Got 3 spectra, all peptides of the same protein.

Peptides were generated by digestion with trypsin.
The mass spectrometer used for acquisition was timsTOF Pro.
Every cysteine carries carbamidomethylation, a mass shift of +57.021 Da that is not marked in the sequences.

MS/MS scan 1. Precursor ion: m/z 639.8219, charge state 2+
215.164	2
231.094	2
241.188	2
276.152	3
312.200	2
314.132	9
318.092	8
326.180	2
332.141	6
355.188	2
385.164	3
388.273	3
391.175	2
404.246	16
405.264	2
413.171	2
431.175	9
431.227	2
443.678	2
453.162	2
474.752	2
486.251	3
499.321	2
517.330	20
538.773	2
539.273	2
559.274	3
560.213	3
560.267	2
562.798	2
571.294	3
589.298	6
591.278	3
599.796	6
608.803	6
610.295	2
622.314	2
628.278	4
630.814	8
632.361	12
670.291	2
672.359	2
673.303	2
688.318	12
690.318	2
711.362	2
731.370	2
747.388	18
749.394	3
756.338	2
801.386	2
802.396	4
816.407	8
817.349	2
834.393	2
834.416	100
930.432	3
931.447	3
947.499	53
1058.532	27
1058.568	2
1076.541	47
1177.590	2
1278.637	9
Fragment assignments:
- 276.15: y2+ +EK
- 404.25: y3+ +K
- 517.33: y4+ +L
- 632.36: y5+ +D
- 747.39: y6+ +D
- 834.42: y7+ +S
- 947.50: y8+ +I
- 1076.54: y9+ +E
- 538.77: y9++
- 1177.59: y10+ +T
- 589.30: y10++
- 332.14: b3+ +TTE
- 499.32: y4-H2O+
- 816.41: y7-H2O+
- 1058.53: y9-H2O+
- 314.13: b3-H2O+
- 630.81: parent-H2O++
- 1278.64: parent+
- 231.09: int TE
- 318.09: int SDD
- 431.18: int ISDD
- 486.25: int DLKE
- 539.27: y9++ isotope
Candidate: TTEISDDLKEK
P(correct): 0.99
Also possible: none in contention

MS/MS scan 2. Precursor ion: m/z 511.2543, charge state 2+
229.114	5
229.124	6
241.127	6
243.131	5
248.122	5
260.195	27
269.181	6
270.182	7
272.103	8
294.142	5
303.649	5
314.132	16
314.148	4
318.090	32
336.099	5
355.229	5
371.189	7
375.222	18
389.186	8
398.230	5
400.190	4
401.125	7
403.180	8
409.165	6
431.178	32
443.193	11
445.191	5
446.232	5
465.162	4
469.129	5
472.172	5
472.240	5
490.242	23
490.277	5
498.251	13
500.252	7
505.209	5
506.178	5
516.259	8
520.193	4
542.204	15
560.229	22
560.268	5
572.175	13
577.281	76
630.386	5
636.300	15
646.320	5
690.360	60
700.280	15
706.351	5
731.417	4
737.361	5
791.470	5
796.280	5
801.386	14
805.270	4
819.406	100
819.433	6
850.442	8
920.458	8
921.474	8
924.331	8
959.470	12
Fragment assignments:
- 260.20: y2+ +LK
- 375.22: y3+ +D
- 490.24: y4+ +D
- 577.28: y5+ +S
- 690.36: y6+ +I
- 819.41: y7+ +E
- 920.46: y8+ +T
- 472.24: y4-H2O+
- 801.39: y7-H2O+
- 314.13: b3-H2O+
- 243.13: int EI
- 318.09: int SDD
- 431.18: int ISDD
- 445.19: int EISD
Candidate: TTEISDDLK
P(correct): 0.99
Also possible: none in contention

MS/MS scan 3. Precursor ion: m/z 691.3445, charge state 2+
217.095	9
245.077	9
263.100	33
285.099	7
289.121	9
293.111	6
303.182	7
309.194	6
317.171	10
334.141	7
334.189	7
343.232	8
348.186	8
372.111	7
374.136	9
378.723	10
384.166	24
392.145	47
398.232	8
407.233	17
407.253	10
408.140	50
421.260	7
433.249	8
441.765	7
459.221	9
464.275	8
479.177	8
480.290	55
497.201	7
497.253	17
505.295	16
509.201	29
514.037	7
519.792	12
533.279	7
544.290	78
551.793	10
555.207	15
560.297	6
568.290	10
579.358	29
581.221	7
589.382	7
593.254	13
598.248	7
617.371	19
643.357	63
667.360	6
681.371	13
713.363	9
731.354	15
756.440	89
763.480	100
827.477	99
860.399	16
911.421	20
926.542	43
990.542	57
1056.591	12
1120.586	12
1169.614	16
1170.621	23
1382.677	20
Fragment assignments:
- 407.23: y3+ +M[+15.9949]IK
- 544.29: y4+ +H
- 643.36: y5+ +V
- 756.44: y6+ +L
- 378.72: y6++
- 827.48: y7+ +A
- 990.54: y8+ +Y
- 560.30: y9++ +E
- 263.10: b2+ +FD
- 392.15: b3+ +E
- 555.21: b4+ +Y
- 343.23: y3-CH4SO+
- 480.29: y4-CH4SO+
- 579.36: y5-CH4SO+
- 763.48: y7-CH4SO+
- 926.54: y8-CH4SO+
- 374.14: b3-H2O+
- 245.08: int DE
- 285.10: int HM[+15.9949]
- 293.11: int EY
- 384.17: int VHM[+15.9949]
- 408.14: int DEY
- 479.18: int DEYA
- 497.25: int LVHM[+15.9949]
Candidate: FDEYALVHM[+15.9949]IK
P(correct): 0.99
Also possible: none in contention

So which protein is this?
Lipocalin-like (LOC113042283, A0A6P6JEW4, Carassius auratus).

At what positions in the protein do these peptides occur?
FDEYALVHMIK (120-130), TTEISDDLK (146-154), TTEISDDLKEK (146-156).

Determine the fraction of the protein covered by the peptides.
The covered part amounts to 22 of 183 residues (12%).